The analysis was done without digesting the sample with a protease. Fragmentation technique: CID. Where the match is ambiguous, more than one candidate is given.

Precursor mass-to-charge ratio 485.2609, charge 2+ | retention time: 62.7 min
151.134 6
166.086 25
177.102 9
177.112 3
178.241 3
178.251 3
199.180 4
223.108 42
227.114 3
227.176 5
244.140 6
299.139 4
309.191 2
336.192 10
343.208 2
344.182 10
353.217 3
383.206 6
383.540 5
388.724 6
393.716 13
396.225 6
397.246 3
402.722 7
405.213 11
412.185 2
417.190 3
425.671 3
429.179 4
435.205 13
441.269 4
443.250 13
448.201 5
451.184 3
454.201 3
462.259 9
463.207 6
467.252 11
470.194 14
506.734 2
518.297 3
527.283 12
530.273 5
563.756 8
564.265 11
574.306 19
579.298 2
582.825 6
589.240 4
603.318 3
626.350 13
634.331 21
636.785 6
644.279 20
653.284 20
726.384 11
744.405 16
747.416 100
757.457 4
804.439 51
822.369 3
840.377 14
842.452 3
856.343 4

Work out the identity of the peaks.
166.086 (y1 +F); 223.108 (y2 +G); 336.192 (y3 +L); 726.384 (y7); 244.140 (b2 +SR); 343.208 (b3 +V); 634.331 (b6 +GSF); 747.416 (b7 +L); 804.439 (b8 +G); 402.722 (b8(2+)); 227.114 (b2-17); 383.206 (b4-17); 393.716 (b8-18(2+)); 405.213 (int(GSFL))

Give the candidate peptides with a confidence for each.
SRVGSFLGF
How sure: very high, 99%
Also possible: none in contention

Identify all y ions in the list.
y1, y2, y3 and y7.

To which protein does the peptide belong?
Guanine nucleotide exchange factor subunit RIC1 (RIC1, Q4ADV7), residues 193 to 201.

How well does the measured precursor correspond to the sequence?
The calculated value is m/z 485.2613, and the resulting error is -0.7 ppm.